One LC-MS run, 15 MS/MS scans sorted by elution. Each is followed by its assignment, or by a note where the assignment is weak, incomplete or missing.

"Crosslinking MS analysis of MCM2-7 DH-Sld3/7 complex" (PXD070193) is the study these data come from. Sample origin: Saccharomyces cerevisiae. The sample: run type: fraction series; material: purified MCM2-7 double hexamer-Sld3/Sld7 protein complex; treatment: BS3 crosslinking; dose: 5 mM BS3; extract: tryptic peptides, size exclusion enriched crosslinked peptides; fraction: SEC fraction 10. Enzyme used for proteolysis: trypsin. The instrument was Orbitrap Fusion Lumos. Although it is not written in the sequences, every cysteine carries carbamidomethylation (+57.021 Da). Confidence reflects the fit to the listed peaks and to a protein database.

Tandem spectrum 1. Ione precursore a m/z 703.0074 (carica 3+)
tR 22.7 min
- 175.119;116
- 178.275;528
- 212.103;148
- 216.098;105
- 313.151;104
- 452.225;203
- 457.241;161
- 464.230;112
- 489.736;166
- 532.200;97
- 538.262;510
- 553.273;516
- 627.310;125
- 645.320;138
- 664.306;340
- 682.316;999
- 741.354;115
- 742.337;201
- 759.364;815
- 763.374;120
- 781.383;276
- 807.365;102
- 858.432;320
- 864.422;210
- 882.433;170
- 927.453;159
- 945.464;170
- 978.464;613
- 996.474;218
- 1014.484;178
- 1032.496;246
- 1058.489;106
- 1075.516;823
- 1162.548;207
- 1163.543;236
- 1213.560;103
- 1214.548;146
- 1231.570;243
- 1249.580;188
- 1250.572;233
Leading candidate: none found

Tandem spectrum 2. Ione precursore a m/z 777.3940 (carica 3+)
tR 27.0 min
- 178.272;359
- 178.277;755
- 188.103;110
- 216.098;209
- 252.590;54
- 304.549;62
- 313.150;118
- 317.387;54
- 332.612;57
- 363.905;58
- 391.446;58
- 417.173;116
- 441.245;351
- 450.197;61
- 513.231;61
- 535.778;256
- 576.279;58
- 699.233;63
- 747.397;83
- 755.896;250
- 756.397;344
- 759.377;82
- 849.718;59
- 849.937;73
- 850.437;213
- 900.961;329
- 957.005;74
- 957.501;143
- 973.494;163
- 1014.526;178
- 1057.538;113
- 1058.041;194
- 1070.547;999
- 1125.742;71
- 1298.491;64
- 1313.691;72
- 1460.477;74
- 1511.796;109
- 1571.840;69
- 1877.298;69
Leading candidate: NTSNITSTPTN[Deamidated]KPPENSSKRR - 75% or NTSNITSTPTNKPPEN[Deamidated]SSKRR - 5%
Positional isomers that this scan does not fully resolve.
Organism: Saccharomyces cerevisiae
Peak assignments, taking the likeliest candidate: a2 at 188.103, b2 at 216.098, b4 at 417.173, b5-17 at 513.231, y13-18^2 at 747.397, y13^2 at 756.397, y15^2 at 850.437, y16^2 at 900.961, y17^2 at 957.501, y18^2 at 1014.526, y19^2 at 1058.041, y11 at 1313.691, y13 at 1511.796

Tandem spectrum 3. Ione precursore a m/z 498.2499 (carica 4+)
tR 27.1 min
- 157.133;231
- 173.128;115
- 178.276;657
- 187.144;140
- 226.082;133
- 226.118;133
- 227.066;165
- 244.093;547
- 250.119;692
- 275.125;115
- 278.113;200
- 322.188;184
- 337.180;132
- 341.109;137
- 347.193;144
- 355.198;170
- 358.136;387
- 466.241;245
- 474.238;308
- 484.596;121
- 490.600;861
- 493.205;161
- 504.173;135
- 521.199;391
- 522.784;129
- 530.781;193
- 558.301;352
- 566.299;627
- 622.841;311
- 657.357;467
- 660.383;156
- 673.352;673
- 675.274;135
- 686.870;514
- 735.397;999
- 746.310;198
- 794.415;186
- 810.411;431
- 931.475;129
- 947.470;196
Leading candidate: DQNYPGAIAIHHP[Oxidation]NVAEK - 35% or DQNYPGAIAIHH[Oxidation]PNVAEK - 20% or DQNYPGAIAIH[Oxidation]HPNVAEK - 15%
Positional isomers that this scan does not fully resolve.
Peak assignments, taking the likeliest candidate: b2-18 at 226.082, internal-PGA at 226.118, b2-17 at 227.066, b2 at 244.093, internal-NY-28 at 250.119, internal-HH at 275.125, internal-NY at 278.113, internal-AIH at 322.188, y6^2 at 337.180, b3-17 at 341.109, y3 at 347.193, b3 at 358.136, y8^2 at 474.238, y14^3 at 490.600, a4 at 493.205, b4-17 at 504.173, b4 at 521.199, y9^2 at 530.781, y10^2 at 566.299, y11^2 at 622.841, y6 at 673.352, b6 at 675.274, y13^2 at 686.870, y14^2 at 735.397, b7 at 746.310, y7 at 810.411, y8 at 947.470

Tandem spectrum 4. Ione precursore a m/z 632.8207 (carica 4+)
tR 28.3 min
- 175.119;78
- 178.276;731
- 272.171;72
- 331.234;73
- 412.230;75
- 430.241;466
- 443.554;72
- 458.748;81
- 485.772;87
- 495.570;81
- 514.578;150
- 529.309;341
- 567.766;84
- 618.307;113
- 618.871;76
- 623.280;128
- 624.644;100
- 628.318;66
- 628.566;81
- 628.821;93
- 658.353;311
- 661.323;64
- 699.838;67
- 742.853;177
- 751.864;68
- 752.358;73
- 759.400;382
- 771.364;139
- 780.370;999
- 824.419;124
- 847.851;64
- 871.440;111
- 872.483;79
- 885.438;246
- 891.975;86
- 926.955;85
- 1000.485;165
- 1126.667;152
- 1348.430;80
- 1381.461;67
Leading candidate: RREH[Oxidation]LHAPEEGSSGPLTEVGTPR - 35% or RREHLH[Oxidation]APEEGSSGPLTEVGTPR - 35%
Positional isomers that this scan does not fully resolve.
Peak assignments, taking the likeliest candidate: y1 at 175.119, y2 at 272.171, y4-18 at 412.230, y4 at 430.241, b11^3 at 443.554, b7^2 at 458.748, y5 at 529.309, prec-18^4 at 628.318, prec-17^4 at 628.566, prec-17^4 13C at 628.821, y6 at 658.353, b13-18^2 at 742.853, b13^2 at 751.864, y7 at 759.400, b14-18^2 at 771.364, b14^2 at 780.370, y8 at 872.483, b16^2 at 885.438, b17-18^2 at 926.955, b18^2 at 1000.485

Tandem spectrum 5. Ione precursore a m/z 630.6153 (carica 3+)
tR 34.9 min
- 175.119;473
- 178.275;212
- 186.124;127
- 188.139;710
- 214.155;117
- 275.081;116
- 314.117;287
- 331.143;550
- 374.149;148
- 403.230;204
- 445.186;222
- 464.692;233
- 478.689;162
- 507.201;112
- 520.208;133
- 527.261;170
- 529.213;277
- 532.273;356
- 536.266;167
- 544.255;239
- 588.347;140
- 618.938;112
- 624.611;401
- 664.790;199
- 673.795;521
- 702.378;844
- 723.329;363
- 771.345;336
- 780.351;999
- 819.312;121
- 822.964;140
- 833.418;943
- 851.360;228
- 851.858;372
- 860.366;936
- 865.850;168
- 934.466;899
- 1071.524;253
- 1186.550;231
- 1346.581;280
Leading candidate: K[Acetyl]CNVCDHTMAVEIDR - 55% or [Acetyl]-KCNVCDHTMAVEIDR - 45%
Positional isomers that this scan does not fully resolve.
Organism: Saccharomyces cerevisiae
Peak assignments, taking the likeliest candidate: y1 at 175.119, internal-CN at 275.081, b2-17 at 314.117, b2 at 331.143, internal-CNV at 374.149, y3 at 403.230, b3 at 445.186, b7^2 at 478.689, b8-18^2 at 520.208, y9-18^2 at 527.261, b8^2 at 529.213, y4 at 532.273, y9^2 at 536.266, b4 at 544.255, prec-18^3 at 624.611, y11-18^2 at 664.790, y11^2 at 673.795, y6 at 702.378, y12^2 at 723.329, y13-18^2 at 771.345, y13^2 at 780.351, b6 at 819.312, y7 at 833.418, y14-18^2 at 851.360, y14-17^2 at 851.858, y14^2 at 860.366, y8 at 934.466, y9 at 1071.524, y10 at 1186.550, y11 at 1346.581

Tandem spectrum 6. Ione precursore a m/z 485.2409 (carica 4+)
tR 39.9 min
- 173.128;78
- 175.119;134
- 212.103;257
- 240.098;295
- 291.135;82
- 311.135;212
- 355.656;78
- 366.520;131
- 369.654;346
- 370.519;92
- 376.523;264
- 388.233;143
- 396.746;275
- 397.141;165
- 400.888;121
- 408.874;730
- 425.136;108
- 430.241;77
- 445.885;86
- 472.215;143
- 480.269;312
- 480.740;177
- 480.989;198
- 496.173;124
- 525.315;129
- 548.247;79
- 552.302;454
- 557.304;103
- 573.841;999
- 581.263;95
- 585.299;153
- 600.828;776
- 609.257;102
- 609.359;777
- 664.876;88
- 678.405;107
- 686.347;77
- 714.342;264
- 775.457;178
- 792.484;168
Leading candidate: RDEAIEPPFSAEQLRR and an aluminium ion in place of three protons (+23.958 Da), position not fixed by the fragments - 40%
Peak assignments: y1 at 175.119, b6^2 at 369.654, a3 at 397.141, y10^3 at 400.888, b3 at 425.136, y7^2 at 430.241, prec-18^4 at 480.740, prec-17^4 at 480.989, b4 at 496.173, y9^2 at 552.302, a5 at 581.263, y10^2 at 600.828, b5 at 609.257

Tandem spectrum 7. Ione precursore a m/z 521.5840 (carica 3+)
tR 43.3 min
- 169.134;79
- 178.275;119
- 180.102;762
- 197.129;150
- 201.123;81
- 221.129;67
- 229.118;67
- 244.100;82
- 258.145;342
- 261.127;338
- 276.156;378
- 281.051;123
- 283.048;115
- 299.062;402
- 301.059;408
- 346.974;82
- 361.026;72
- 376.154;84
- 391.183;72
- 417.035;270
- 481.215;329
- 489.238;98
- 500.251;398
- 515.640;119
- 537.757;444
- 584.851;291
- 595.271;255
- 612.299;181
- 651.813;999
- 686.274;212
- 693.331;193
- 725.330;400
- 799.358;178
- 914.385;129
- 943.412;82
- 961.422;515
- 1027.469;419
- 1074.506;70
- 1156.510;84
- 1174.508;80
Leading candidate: LM[Oxidation]LDIPSRDDDEK - 99%
Calculated monoisotopic mass: 1561.7294 Da
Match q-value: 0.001
Organism: Saccharomyces cerevisiae
Peak assignments: b2-64 at 197.129, internal-LD-28 at 201.123, internal-LD at 229.118, y2-18 at 258.145, b2 at 261.127, y2 at 276.156, internal-M[Oxidation]LD at 376.154, y3 at 391.183, y8^2 at 481.215, b4 at 489.238, prec-64^3 at 500.251, y9^2 at 537.757, y10^2 at 595.271, y11^2 at 651.813, internal-PSRDDD at 686.274, y12-64^2 at 693.331, y12^2 at 725.330, y8-18 at 943.412, y8 at 961.422, y9 at 1074.506

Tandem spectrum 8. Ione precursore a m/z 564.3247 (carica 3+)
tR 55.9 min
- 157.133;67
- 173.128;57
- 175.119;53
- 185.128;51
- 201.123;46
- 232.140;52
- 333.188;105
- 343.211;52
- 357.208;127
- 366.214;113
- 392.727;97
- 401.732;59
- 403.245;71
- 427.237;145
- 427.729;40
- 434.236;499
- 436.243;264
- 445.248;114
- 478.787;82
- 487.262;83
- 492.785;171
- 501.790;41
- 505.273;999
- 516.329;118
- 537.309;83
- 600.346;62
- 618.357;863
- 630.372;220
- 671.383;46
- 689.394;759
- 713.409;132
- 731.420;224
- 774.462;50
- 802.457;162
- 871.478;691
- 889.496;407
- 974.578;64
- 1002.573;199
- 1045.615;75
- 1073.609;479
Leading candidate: RFVLNTASLAIATTGR - 99%
Calculated monoisotopic mass: 1689.9526 Da
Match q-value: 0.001
Organism: Saccharomyces cerevisiae
Peak assignments: internal-LA-28 at 157.133, internal-SL-28 at 173.128, y1 at 175.119, internal-LA at 185.128, internal-SL at 201.123, y2 at 232.140, y3 at 333.188, b6-18^2 at 357.208, b6^2 at 366.214, b7-18^2 at 392.727, b7^2 at 401.732, b3 at 403.245, y4 at 434.236, b8-18^2 at 436.243, b8^2 at 445.248, y5-18 at 487.262, b9-18^2 at 492.785, b9^2 at 501.790, y5 at 505.273, b4 at 516.329, b10^2 at 537.309, y6-18 at 600.346, y6 at 618.357, b5 at 630.372, y7-18 at 671.383, y7 at 689.394, b6-18 at 713.409, b6 at 731.420, a7 at 774.462, b7 at 802.457, b8-18 at 871.478, b8 at 889.496, a9 at 974.578, b9 at 1002.573, a10 at 1045.615, b10 at 1073.609

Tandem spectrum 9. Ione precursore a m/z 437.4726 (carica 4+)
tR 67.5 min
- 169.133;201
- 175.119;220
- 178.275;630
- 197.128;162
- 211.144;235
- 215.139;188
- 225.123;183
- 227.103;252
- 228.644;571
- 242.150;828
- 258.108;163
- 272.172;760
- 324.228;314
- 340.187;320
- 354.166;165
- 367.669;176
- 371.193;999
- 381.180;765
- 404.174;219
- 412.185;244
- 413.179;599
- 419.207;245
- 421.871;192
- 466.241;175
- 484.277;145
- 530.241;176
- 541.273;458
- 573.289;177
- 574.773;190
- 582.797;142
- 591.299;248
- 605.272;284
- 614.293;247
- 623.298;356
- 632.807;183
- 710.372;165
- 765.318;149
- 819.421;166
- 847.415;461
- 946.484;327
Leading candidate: LQEIPELVPVGEM[Oxidation]PR and an aluminium ion in place of three protons (+23.958 Da), position not fixed by the fragments - 90%
Organism: Saccharomyces cerevisiae
Peak assignments: internal-VP-28 at 169.133, y1 at 175.119, internal-VP at 197.128, internal-IP at 211.144, b2-17 at 225.123, b2 at 242.150, internal-QE at 258.108, y2 at 272.172, internal-EIP at 340.187, b3-17 at 354.166, b3 at 371.193, y3 at 419.207, b4 at 484.277, y4-18 at 530.241, y5-64 at 541.273, y10-18^2 at 574.773, y5 at 605.272, y11-18^2 at 623.298, a7 at 819.421, b7 at 847.415, b8 at 946.484

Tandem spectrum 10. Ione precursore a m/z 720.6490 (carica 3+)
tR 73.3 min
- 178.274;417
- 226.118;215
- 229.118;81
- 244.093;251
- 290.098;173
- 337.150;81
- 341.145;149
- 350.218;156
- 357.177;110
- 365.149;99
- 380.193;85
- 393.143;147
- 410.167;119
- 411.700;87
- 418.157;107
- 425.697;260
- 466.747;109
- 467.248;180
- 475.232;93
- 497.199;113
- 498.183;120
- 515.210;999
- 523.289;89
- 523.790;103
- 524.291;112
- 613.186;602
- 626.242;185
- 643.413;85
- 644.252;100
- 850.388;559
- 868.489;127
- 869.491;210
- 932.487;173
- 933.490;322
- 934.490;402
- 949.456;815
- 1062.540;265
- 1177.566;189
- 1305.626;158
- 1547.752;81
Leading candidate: VIHPNCEVLDQLEPQDS[Phospho]S - 75% or VIHPNCEVLDQLEPQDSS[Phospho] - 20%
Positional isomers that this scan does not fully resolve.
Organism: Saccharomyces cerevisiae
Peak assignments, taking the likeliest candidate: internal-PQ at 226.118, internal-EV at 229.118, internal-DQ at 244.093, y3-98 at 290.098, internal-PQD at 341.145, b3 at 350.218, internal-LDQ at 357.177, y4-98 at 418.157, b7^2 at 425.697, b8^2 at 475.232, y5-98 at 515.210, y5 at 613.186, y6-98 at 644.252, b7 at 850.388, b8 at 949.456, b9 at 1062.540, b10 at 1177.566, b11 at 1305.626, b13 at 1547.752

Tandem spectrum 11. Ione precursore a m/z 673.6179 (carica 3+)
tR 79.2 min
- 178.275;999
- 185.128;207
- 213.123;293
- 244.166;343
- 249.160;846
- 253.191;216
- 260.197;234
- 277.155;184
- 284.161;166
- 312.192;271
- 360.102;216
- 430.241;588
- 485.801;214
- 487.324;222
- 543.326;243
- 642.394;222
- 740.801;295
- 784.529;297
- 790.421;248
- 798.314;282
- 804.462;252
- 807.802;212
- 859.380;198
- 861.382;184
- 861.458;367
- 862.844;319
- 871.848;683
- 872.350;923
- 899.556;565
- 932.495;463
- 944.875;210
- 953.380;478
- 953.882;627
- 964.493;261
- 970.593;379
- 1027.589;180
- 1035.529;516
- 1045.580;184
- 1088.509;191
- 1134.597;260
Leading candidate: no peptide assigned

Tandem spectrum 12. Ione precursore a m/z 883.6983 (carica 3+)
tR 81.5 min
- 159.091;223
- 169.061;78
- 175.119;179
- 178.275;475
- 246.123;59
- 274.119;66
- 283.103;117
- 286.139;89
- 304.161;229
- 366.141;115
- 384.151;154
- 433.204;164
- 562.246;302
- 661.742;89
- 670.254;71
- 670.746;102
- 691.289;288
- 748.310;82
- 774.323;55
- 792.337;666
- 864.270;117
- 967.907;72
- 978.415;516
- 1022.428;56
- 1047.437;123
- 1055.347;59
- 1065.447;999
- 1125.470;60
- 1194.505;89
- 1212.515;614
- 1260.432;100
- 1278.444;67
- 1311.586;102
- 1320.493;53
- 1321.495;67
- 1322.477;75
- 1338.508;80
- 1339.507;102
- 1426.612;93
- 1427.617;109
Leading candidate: EGNTANEGEEGLDVFSWTEEEER with a sodium ion in place of a proton (+21.982 Da); the site is not settled - 90%
Organism: Saccharomyces cerevisiae
Peak assignments: imm W at 159.091, b2-18 at 169.061, y1 at 175.119, internal-SW-28 at 246.123, internal-SW at 274.119, b3-18 at 283.103, internal-GLD at 286.139, y2 at 304.161, b4-18 at 384.151, y3 at 433.204, y4 at 562.246, y5 at 691.289, y6-18 at 774.323, y6 at 792.337, y7 at 978.415, y8-18 at 1047.437, y8 at 1065.447, y9-18 at 1194.505, y9 at 1212.515, y10 at 1311.586, b13-18 at 1320.493, b13-18 13C at 1321.495, b13 at 1338.508, b13 13C at 1339.507, y11 at 1426.612, y11 13C at 1427.617

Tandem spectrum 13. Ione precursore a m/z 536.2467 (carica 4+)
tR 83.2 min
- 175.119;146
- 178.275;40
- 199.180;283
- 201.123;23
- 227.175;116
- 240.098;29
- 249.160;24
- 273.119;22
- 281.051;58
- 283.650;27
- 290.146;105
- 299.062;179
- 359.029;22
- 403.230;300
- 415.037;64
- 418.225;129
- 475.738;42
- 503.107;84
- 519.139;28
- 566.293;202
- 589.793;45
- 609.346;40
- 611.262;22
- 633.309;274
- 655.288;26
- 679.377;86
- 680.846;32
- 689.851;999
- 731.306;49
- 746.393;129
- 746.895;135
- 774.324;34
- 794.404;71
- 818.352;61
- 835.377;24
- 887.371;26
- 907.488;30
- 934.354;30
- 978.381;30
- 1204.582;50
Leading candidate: ITTSLDYCEQLDLYLDR + an aluminium ion in place of three protons (+23.958 Da) (site open) - 90%
Organism: Saccharomyces cerevisiae
Peak assignments: y1 at 175.119, y2-17 at 273.119, y4^2 at 283.650, y2 at 290.146, y3 at 403.230, y4 at 566.293, b6 at 655.288, y5 at 679.377, y6 at 794.404, b7 at 818.352, y7 at 907.488, b8 at 978.381

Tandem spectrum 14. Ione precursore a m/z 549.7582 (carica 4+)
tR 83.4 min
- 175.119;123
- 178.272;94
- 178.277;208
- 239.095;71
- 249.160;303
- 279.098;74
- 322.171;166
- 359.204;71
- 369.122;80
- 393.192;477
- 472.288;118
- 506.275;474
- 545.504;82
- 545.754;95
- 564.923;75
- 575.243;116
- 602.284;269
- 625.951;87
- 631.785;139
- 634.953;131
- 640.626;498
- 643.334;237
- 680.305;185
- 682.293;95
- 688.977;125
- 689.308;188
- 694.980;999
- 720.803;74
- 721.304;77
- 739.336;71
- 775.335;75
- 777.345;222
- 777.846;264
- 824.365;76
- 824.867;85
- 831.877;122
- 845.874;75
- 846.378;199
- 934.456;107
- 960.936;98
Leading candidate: IYDLNTIYIDYQHLSMR with a calcium ion in place of two protons (+37.947 Da); the site is not settled - 90%
Organism: Saccharomyces cerevisiae
Peak assignments: y1 at 175.119, a2 at 249.160, internal-YD at 279.098, y5^2 at 322.171, y3 at 393.192, y4 at 506.275, prec-17^4 at 545.504, prec-17^4 13C at 545.754, y14^3 at 602.284, y15^3 at 640.626, y5 at 643.334, y10^2 at 682.293, y16^3 at 694.980, b13^2 at 845.874, y13^2 at 846.378, y7 at 934.456

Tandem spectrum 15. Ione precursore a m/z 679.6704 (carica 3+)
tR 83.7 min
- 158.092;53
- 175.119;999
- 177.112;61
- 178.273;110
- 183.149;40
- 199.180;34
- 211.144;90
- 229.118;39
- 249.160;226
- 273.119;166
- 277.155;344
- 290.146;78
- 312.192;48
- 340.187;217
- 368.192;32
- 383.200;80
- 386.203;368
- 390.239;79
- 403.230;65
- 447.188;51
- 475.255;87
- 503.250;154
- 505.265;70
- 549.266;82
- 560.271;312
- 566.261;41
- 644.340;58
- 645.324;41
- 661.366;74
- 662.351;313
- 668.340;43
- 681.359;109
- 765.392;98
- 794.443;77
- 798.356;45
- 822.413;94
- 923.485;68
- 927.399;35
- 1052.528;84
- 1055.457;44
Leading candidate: KEYFLLEEYGPGFW[Dioxidation]VK - 35%
Peak assignments: y6^2 at 383.200, y5 at 668.340, b5 at 681.359, y6 at 765.392, b6 at 794.443, y7 at 822.413, b7 at 923.485, b8 at 1052.528